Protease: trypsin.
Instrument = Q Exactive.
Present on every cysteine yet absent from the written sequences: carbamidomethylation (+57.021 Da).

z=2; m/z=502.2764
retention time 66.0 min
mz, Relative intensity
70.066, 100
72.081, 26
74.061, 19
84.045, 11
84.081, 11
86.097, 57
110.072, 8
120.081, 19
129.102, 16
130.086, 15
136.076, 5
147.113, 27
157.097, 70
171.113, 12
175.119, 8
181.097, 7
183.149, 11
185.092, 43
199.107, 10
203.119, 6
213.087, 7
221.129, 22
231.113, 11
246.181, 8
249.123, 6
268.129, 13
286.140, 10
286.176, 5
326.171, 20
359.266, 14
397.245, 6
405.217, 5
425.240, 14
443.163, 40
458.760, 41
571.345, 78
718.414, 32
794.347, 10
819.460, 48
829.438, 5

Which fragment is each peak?
* 147.113 = y1
* 246.181 = y2
* 359.266 = y3
* 571.345 = y5
* 286.176 = y5(2+)
* 718.414 = y6
* 819.460 = y7
* 458.760 = y8(2+)
* 185.092 = b2
* 286.140 = b3
* 129.102 = y1-18
* 130.086 = y1-17
* 268.129 = b3-18
* 157.097 = a2
* 171.113 = internal-PT-28
* 181.097 = internal-PT-18
* 199.107 = internal-PT
* 213.087 = internal-PD
* 221.129 = internal-TF-28
* 231.113 = internal-TF-18
* 249.123 = internal-TF
* 326.171 = internal-PDL
* 425.240 = internal-PDLV
* 70.066 = imm(P)
* 72.081 = imm(V)
* 74.061 = imm(T)
* 84.081 = imm(K-17)
* 86.097 = imm(L/I)
* 120.081 = imm(F)

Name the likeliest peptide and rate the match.
SPTFPDLVK
Confidence: confident, 99%